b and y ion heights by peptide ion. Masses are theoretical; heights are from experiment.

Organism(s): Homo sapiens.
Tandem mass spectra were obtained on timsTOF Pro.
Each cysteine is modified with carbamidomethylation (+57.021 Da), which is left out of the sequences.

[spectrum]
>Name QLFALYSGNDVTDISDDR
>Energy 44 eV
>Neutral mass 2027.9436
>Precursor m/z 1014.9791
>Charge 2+
m/z (Th) | norm. int. | ion
492.205 | 1.00 | y4
720.316 | 0.87 | y6
1206.523 | 0.81 | y11
573.340 | 0.78 | b5
880.456 | 0.68 | b8
460.255 | 0.61 | b4
821.364 | 0.58 | y7
736.403 | 0.53 | b6
823.435 | 0.47 | b7
389.218 | 0.42 | b3
1456.619 | 0.16 | y13
1293.555 | 0.07 | y12

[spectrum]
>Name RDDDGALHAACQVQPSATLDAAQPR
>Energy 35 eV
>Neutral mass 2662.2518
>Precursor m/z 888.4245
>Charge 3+
m/z (Th) | norm. int. | ion
705.315 | 1.00 | b13++
1196.551 | 0.83 | b23++
476.218 | 0.80 | b9++
892.441 | 0.80 | y17++
591.751 | 0.71 | b11++
1061.484 | 0.67 | b20++
821.404 | 0.65 | y15++
770.416 | 0.63 | y7
769.344 | 0.56 | b14++
743.332 | 0.55 | b7
655.781 | 0.54 | b12++
1126.585 | 0.54 | y11
502.189 | 0.52 | b4
1254.644 | 0.50 | y12
871.463 | 0.48 | y8
630.248 | 0.46 | b6
942.500 | 0.43 | y9
400.230 | 0.42 | y3
880.391 | 0.33 | b8
1029.532 | 0.28 | y10
1196.569 | 0.06 | y23++

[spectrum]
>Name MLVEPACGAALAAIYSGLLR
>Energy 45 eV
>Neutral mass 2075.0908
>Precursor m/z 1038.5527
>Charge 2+
m/z (Th) | norm. int. | ion
708.404 | 1.00 | y6
545.341 | 0.99 | y5
1147.683 | 0.89 | y11
963.562 | 0.59 | y9
801.363 | 0.58 | b7
929.422 | 0.56 | b9
344.200 | 0.54 | b3
1368.701 | 0.41 | b14
821.488 | 0.36 | y7
1000.459 | 0.33 | b10
1076.646 | 0.24 | y10

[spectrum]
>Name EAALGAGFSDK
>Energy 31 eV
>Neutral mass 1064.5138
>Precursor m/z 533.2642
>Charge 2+
m/z (Th) | norm. int. | ion
681.320 | 1.00 | y7
553.262 | 0.27 | y5
794.404 | 0.22 | y8
624.299 | 0.22 | y6
349.172 | 0.17 | y3
496.240 | 0.12 | y4
865.441 | 0.12 | y9
272.124 | 0.08 | b3
262.140 | 0.08 | y2
936.479 | 0.04 | y10
201.087 | 0.03 | b2
442.230 | 0.02 | b5
804.389 | 0.02 | b9
385.208 | 0.01 | b4

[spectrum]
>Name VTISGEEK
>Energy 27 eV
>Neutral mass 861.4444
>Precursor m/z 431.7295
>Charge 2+
m/z (Th) | norm. int. | ion
549.251 | 1.00 | y5
276.155 | 0.58 | y2
662.336 | 0.58 | y6
462.219 | 0.52 | y4
763.383 | 0.48 | y7
716.346 | 0.39 | b7
405.198 | 0.33 | y3

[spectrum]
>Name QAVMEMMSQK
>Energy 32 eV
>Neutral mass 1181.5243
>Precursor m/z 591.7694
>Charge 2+
m/z (Th) | norm. int. | ion
275.171 | 1.00 | y2
884.367 | 0.69 | y7
493.244 | 0.61 | y4
362.203 | 0.56 | y3
983.436 | 0.42 | y8
753.327 | 0.39 | y6
624.284 | 0.39 | y5
908.367 | 0.26 | b8

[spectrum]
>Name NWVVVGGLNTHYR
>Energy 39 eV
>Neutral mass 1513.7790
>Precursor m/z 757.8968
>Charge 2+
m/z (Th) | norm. int. | ion
499.266 | 1.00 | b4
400.198 | 0.71 | b3
917.459 | 0.62 | y8
1016.527 | 0.42 | y9
860.437 | 0.34 | y7
1214.664 | 0.32 | y11
301.130 | 0.29 | b2
690.332 | 0.24 | y5
598.335 | 0.24 | b5
825.462 | 0.24 | b8
1115.596 | 0.22 | y10
576.289 | 0.17 | y4
1040.552 | 0.10 | b10

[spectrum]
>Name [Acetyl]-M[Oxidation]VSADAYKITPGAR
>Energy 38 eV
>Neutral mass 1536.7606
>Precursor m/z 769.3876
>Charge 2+
m/z (Th) | norm. int. | ion
614.362 | 1.00 | y6
924.413 | 0.94 | b8
501.278 | 0.70 | y5
1138.545 | 0.68 | b10
1292.619 | 0.62 | b12
447.191 | 0.37 | b4
1037.497 | 0.30 | b9

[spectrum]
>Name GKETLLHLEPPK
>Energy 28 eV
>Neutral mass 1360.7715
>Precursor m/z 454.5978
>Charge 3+
m/z (Th) | norm. int. | ion
833.488 | 1.00 | y7
244.166 | 0.71 | y2
720.404 | 0.64 | y6
511.287 | 0.62 | b9++
583.345 | 0.54 | y5
642.382 | 0.49 | b6
529.298 | 0.46 | b5

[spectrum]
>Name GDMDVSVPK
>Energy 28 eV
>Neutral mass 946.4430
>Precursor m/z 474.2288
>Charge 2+
m/z (Th) | norm. int. | ion
644.361 | 1.00 | y6
529.334 | 0.60 | y5
244.166 | 0.59 | y2
419.123 | 0.48 | b4
343.234 | 0.35 | y3
430.266 | 0.34 | y4
775.402 | 0.31 | y7
304.096 | 0.30 | b3

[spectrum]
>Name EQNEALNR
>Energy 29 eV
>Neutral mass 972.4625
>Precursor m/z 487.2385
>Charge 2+
m/z (Th) | norm. int. | ion
289.162 | 1.00 | y2
716.369 | 0.95 | y6
844.427 | 0.60 | y7
473.283 | 0.51 | y4
602.326 | 0.50 | y5
402.246 | 0.16 | y3